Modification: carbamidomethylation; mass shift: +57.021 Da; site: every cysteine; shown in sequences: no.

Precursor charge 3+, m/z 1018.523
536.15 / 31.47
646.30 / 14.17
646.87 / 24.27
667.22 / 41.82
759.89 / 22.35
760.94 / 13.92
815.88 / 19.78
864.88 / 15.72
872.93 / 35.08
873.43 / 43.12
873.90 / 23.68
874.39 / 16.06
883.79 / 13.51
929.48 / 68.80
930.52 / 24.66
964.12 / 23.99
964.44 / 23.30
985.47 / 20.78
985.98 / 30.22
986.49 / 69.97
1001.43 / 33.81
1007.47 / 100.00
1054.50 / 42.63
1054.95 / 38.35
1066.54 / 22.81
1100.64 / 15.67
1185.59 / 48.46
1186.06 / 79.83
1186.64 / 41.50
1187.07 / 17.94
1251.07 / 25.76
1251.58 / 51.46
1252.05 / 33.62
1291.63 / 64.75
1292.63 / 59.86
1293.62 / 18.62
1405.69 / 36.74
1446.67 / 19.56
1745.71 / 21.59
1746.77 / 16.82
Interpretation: QTGHEMPSSKPILEINPQHPMLAQIEK (prob. 90%)
Calculated monoisotopic mass: 3052.5474 Da | Intensity explained: 41% | Bonds covered: 7 of 26 | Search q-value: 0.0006 | Neutral mass: 3052.547 Da
Peak identities:
536.15 / 31.47 b5-NH3
646.30 / 14.17 y11++
646.87 / 24.27 n/a
667.22 / 41.82 b6-NH3
759.89 / 22.35 n/a
760.94 / 13.92 n/a
815.88 / 19.78 n/a
864.88 / 15.72 n/a
872.93 / 35.08 n/a
873.43 / 43.12 n/a
873.90 / 23.68 n/a
874.39 / 16.06 n/a
883.79 / 13.51 n/a
929.48 / 68.80 y8
930.52 / 24.66 n/a
964.12 / 23.99 n/a
964.44 / 23.30 n/a
985.47 / 20.78 b18-H2O++
985.98 / 30.22 n/a
986.49 / 69.97 y17++
1001.43 / 33.81 n/a
1007.47 / 100.00 n/a
1054.50 / 42.63 n/a
1054.95 / 38.35 n/a
1066.54 / 22.81 y9
1100.64 / 15.67 n/a
1185.59 / 48.46 n/a
1186.06 / 79.83 y21++
1186.64 / 41.50 n/a
1187.07 / 17.94 n/a
1251.07 / 25.76 n/a
1251.58 / 51.46 y22++
1252.05 / 33.62 n/a
1291.63 / 64.75 y11
1292.63 / 59.86 y11 13C
1293.62 / 18.62 n/a
1405.69 / 36.74 y12
1446.67 / 19.56 n/a
1745.71 / 21.59 n/a
1746.77 / 16.82 n/a

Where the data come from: Organism: Acidithiobacillus caldus. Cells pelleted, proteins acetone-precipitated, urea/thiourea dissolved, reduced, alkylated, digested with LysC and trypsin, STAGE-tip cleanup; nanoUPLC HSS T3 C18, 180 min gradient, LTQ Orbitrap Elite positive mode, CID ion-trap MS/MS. Conditions of this sample: material: planktonic cells. The proteins had been digested by trypsin. Instrument = LTQ Orbitrap Elite. Low-resolution MS/MS; allow 0.5 m/z on fragment masses.